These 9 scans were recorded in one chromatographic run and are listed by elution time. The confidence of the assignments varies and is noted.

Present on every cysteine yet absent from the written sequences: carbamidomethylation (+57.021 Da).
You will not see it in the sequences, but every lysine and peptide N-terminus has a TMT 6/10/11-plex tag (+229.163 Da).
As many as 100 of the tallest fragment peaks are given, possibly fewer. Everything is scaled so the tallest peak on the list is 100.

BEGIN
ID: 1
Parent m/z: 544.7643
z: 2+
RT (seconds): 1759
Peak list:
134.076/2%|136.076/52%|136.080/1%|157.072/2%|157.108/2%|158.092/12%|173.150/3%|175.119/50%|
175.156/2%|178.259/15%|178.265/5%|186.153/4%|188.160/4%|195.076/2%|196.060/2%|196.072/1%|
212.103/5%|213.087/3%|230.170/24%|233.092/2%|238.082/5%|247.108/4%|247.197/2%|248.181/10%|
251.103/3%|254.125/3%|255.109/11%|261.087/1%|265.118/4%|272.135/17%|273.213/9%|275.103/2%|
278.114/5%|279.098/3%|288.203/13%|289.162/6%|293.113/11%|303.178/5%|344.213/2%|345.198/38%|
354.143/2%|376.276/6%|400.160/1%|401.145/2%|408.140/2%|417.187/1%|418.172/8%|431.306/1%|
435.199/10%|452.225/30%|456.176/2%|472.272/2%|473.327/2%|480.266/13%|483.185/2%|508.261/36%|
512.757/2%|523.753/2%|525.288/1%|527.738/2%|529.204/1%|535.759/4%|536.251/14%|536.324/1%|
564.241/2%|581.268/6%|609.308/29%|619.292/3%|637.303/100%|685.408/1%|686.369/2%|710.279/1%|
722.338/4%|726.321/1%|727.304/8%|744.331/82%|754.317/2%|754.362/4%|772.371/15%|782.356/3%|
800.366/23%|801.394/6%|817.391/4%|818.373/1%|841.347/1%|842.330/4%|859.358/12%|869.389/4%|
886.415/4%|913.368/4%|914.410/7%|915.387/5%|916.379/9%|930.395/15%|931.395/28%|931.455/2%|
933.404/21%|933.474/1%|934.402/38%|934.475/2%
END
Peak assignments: no ion series assigned
Leading candidate: no peptide assigned
Measured neutral mass: 1087.514 Da

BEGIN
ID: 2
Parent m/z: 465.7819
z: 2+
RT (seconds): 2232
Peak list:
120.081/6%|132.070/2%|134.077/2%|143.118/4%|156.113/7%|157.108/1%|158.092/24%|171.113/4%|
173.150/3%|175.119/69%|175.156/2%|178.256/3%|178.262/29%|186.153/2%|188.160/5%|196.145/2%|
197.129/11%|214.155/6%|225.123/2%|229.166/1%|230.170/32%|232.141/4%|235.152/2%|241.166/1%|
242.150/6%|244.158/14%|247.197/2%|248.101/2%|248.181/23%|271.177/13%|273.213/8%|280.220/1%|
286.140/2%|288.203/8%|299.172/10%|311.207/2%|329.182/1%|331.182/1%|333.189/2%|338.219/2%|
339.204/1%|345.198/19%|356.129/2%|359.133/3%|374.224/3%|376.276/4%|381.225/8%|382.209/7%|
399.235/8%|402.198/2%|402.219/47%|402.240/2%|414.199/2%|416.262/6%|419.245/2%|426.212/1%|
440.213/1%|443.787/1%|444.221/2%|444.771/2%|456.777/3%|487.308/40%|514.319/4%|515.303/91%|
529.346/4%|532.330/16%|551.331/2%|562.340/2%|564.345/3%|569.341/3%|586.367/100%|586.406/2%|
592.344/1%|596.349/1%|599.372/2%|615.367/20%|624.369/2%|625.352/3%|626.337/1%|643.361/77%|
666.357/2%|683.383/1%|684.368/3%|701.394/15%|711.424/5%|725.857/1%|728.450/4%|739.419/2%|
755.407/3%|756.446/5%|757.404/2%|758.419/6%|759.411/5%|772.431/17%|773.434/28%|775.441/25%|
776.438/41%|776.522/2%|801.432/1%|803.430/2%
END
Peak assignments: 175.119 (y1); 288.203 (y2); 416.262 (y4); 586.367 (y6); 345.198 (b1); 515.303 (b3); 643.361 (b5); 756.446 (b6); 157.108 (y1-H2O); 158.092 (y1-NH3); 271.177 (y2-NH3); 399.235 (y4-NH3); 569.341 (y6-NH3); 625.352 (b5-H2O); 615.367 (a5); 728.450 (a6); 456.777 (prec-H2O^2); 143.118 (int(VA-CO)); 171.113 (int(VA)); 242.150 (int(GAL)); 299.172 (int(VAGA)); 230.170 (cleaved tag)
Leading candidate: DVAGALR (low, 55%)
Measured neutral mass: 929.549 Da

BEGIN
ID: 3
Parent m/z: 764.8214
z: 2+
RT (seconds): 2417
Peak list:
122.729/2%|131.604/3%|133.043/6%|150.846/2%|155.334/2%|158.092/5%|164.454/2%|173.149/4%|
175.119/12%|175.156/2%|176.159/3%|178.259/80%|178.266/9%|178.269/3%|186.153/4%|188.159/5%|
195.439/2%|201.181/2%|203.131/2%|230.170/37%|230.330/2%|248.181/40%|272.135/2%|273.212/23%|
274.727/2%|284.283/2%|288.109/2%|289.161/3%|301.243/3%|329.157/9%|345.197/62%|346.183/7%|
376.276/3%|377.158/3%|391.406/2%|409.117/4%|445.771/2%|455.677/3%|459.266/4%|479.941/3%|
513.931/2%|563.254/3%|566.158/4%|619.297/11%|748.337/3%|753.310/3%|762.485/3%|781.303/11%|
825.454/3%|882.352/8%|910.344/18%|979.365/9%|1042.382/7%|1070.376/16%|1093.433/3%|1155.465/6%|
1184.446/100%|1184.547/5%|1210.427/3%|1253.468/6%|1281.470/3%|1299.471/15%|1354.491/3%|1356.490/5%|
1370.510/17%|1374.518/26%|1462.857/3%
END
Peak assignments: no ion series assigned
Leading candidate: unidentified
Measured neutral mass: 1527.628 Da

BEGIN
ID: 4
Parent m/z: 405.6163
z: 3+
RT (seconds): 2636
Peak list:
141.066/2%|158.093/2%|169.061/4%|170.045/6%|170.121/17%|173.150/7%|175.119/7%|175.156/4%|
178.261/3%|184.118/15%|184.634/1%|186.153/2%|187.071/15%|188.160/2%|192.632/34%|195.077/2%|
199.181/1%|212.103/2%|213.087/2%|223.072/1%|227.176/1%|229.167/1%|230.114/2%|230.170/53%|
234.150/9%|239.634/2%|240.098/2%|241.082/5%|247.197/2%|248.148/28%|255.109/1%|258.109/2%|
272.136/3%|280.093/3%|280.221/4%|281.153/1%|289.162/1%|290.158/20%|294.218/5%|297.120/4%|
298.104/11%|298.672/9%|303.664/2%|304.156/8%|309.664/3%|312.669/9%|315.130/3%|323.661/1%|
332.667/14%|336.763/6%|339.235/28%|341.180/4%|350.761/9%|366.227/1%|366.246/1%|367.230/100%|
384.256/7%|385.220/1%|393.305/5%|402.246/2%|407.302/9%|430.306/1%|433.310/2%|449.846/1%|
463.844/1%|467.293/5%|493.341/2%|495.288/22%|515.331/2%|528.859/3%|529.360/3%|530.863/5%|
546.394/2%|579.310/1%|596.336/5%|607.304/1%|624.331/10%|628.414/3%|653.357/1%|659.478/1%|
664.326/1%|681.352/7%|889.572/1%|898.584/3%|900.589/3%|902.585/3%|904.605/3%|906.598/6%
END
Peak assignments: 175.119 (y1); 402.246 (y4); 515.331 (y5); 628.414 (y6); 294.218 (b1^2); 350.761 (b2^2); 407.302 (b3^2); 158.093 (y1-NH3); 385.220 (y4-NH3); 230.170 (cleaved tag)
Leading candidate: KILGAVR (low, 45%)
Measured neutral mass: 1213.827 Da

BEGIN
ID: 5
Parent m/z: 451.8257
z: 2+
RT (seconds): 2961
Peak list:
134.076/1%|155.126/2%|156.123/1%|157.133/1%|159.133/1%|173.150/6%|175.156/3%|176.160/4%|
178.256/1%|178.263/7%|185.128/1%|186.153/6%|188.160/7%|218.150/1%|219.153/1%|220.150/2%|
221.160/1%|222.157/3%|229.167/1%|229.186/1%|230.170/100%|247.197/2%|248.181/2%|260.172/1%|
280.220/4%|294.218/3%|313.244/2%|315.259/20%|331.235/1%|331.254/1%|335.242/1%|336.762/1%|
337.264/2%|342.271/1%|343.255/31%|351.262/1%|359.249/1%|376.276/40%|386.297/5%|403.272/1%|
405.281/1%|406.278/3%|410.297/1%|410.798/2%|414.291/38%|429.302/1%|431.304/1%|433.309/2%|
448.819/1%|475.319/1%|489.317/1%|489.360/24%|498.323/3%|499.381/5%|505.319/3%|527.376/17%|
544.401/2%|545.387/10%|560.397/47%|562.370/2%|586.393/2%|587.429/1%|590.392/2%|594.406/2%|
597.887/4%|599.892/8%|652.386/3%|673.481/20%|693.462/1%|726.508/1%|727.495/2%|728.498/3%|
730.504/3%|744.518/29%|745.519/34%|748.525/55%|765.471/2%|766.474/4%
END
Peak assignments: no ion series assigned
Leading candidate: unknown
Measured neutral mass: 901.637 Da

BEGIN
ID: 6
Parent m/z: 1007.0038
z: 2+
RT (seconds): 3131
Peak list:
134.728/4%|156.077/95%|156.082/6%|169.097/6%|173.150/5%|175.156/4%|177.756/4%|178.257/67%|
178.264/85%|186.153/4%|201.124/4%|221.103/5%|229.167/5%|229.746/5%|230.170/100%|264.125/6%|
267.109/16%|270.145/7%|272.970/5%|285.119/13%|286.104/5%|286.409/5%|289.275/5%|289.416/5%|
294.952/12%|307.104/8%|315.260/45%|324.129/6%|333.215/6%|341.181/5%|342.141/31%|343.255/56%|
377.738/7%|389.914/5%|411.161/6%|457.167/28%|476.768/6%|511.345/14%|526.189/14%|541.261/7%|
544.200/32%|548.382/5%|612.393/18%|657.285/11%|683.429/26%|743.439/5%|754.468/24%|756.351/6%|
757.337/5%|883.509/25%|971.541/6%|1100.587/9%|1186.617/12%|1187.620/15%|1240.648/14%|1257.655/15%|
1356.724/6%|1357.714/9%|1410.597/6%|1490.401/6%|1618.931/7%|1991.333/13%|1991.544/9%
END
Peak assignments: no ion series assigned
Leading candidate: none found
Measured neutral mass: 2011.993 Da

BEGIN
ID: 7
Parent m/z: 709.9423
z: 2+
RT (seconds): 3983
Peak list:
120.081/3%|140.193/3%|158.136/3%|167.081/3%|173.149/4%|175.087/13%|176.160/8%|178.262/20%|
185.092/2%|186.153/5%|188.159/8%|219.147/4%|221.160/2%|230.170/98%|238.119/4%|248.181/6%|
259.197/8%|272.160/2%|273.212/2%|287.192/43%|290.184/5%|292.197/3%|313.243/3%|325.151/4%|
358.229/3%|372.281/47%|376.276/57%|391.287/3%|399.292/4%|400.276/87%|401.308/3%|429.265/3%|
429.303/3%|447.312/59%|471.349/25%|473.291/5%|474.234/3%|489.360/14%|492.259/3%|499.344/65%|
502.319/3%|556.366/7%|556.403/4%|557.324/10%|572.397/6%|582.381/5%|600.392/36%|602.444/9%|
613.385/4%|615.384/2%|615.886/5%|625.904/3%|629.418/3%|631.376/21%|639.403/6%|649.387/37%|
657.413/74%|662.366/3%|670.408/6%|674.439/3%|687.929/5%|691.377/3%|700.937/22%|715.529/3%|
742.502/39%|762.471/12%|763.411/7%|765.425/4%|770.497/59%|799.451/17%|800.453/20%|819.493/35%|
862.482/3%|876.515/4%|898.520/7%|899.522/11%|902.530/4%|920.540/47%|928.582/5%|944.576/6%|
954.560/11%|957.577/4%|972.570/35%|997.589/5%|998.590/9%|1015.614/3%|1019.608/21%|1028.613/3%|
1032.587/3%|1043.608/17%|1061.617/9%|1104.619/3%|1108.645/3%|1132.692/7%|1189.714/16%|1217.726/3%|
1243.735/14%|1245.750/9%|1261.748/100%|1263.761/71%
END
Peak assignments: 376.276 (y1); 649.387 (y3); 762.471 (y4); 819.493 (y5); 1019.608 (y7); 400.276 (b2); 600.392 (b4); 657.413 (b5); 770.497 (b6); 1043.608 (b8); 631.376 (y3-H2O); 582.381 (b4-H2O); 639.403 (b5-H2O); 273.212 (a1); 372.281 (a2); 572.397 (a4); 629.418 (a5); 742.502 (a6); 1015.614 (a8); 700.937 (prec-H2O^2); 230.170 (cleaved tag)
Leading candidate: AVLSGLWSK (low, 55%)
Measured neutral mass: 1417.870 Da
Looks chimeric with: QAQIEVVPSASALIIK [z=3] - 429.265 (b2); 489.360 (y2); 557.324 (b3); 602.444 (y3); 670.408 (b4); 715.529 (y4); 799.451 (b5); 898.520 (b6); 997.589 (b7)

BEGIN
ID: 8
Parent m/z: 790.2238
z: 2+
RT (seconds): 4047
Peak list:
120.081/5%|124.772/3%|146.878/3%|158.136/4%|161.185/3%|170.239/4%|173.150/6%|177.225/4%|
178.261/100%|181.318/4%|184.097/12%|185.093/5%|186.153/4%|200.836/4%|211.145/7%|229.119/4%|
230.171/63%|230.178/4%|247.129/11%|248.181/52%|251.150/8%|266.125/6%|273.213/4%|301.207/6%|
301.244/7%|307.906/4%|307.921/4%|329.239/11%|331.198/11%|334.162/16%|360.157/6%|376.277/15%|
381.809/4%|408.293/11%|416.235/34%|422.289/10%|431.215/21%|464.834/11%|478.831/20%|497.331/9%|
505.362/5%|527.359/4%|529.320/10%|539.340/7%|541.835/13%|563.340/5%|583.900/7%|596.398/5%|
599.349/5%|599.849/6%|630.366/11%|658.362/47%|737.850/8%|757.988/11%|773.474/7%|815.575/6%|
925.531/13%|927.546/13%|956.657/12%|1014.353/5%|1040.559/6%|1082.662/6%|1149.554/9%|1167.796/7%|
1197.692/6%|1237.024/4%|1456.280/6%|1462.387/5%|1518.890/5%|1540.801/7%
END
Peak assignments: no ion series assigned
Leading candidate: no peptide assigned
Measured neutral mass: 1578.433 Da

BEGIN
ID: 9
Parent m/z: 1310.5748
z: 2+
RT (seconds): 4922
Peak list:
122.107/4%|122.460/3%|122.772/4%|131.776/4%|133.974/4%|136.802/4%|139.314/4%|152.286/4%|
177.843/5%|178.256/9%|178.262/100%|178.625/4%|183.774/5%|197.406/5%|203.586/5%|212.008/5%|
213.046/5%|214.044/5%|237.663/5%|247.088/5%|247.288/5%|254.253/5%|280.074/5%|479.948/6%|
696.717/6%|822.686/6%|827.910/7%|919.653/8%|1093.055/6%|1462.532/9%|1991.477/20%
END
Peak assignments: no ion series assigned
Leading candidate: not identified
Measured neutral mass: 2619.135 Da

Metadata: Sample organism: Cricetulus griseus. Conditions of this sample: tmt channels: CHO-K1-IgG cells, CHL-YN-IgG cells, lung tissue (triplicates); fraction: 23. Digest: trypsin. Fragment spectra were generated by HCD and measured on Orbitrap Fusion Lumos.